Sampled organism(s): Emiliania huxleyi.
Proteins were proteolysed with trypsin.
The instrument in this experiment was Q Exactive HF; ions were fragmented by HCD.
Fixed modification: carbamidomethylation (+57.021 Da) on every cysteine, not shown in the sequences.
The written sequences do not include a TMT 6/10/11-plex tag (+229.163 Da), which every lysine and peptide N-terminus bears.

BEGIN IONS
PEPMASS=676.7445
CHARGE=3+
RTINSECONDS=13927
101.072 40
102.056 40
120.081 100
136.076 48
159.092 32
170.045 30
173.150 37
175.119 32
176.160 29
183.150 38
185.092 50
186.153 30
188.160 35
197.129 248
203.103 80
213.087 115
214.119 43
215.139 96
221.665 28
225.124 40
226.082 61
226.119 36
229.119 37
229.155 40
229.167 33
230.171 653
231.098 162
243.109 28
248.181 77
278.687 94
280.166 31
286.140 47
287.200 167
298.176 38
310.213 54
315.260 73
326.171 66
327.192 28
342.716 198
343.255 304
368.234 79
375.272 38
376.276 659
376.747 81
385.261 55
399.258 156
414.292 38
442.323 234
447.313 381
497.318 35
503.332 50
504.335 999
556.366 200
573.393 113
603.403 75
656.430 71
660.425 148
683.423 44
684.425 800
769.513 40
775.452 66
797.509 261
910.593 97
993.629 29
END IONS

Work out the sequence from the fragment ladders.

Neutral precursor mass: 2027.212 Da, from m/z 676.7445 at charge 3+.

y series, C-terminal residue first, counted from water plus a proton (19.018):
y1 376.276: +357.258 = K(+229.16)
y2 447.313: +71.037 = A
y3 504.335: +57.022 = G
y4 603.403: +99.068 = V
y5 660.425: +57.022 = G
y6 775.452: +115.027 = D
Taking the last y ion from MH+ leaves 1252.77 = an unread stretch

Starting from a proton (1.007), the b series reads from the N-terminus:
b1 343.255: +342.248 = L/I with the terminal +229.16
b2 442.323: +99.068 = V
b3 556.366: +114.043 = N
b4 684.425: +128.059 = Q
b5 797.509: +113.084 = L/I
b6 910.593: +113.084 = L/I

Given the precursor mass, the b ion at 910.593 and the y ion at 775.452 break bonds that are 343.18 apart: an unread stretch

These singly charged ions give only part of the sequence: LVNQLL<gap 343.18>DGVGAK. I and L are not distinguished.

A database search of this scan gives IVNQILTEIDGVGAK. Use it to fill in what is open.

The gap of 343.18 is TEI, calculated 343.174.
Calculated mass 2027.203 Da; observed 2027.212 Da.

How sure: very high
Ions assigned: 376.276 (y(1)) | 447.313 (y(2)) | 504.335 (y(3)) | 603.403 (y(4)) | 660.425 (y(5)) | 775.452 (y(6)) | 343.255 (b(1)) | 442.323 (b(2)) | 556.366 (b(3)) | 684.425 (b(4)) | 797.509 (b(5)) | 910.593 (b(6)) | 993.629 (b(7)-18) | 315.260 (a(1)) | 656.430 (a(4)) | 769.513 (a(5)) | 197.129 (internal-LT-18) | 203.103 (internal-TE-28) | 213.087 (internal-TE-18) | 214.119 (internal-VN) | 215.139 (internal-LT) | 229.119 (internal-ID) | 231.098 (internal-TE) | 243.109 (internal-NQ) | 286.140 (internal-IDG) | 101.072 (immonium Q) | 102.056 (immonium E) | 230.171 (tag ion)